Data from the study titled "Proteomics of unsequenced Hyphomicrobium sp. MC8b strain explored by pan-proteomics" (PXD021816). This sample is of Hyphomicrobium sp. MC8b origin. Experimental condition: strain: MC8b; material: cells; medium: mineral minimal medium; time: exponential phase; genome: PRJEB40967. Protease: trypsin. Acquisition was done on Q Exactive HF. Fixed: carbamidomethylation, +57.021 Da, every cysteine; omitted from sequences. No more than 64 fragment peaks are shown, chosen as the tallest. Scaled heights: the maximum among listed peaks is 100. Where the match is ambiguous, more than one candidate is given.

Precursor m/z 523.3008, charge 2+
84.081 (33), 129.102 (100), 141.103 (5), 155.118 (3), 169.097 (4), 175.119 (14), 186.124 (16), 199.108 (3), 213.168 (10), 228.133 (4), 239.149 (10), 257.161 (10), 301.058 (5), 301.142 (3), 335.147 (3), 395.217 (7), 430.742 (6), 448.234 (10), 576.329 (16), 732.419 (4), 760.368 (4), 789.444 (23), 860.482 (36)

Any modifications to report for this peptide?
No, none.

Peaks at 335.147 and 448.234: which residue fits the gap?
That is a gap of 113.087, so it matches leucine or isoleucine (L/I) (residue mass 113.084).

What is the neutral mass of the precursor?
1044.587 Da, the result of (m/z minus 1.00728) times 2.

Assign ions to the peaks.
84.081: immonium K-17
169.097: b2-17
175.119: y1
186.124: b2
239.149: b3-18
257.161: b3
335.147: y2
430.742: y8^2+
448.234: y3
576.329: y4
732.419: y6
789.444: y7
860.482: y8

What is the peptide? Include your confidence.
- GKAGGVKLCR: 99%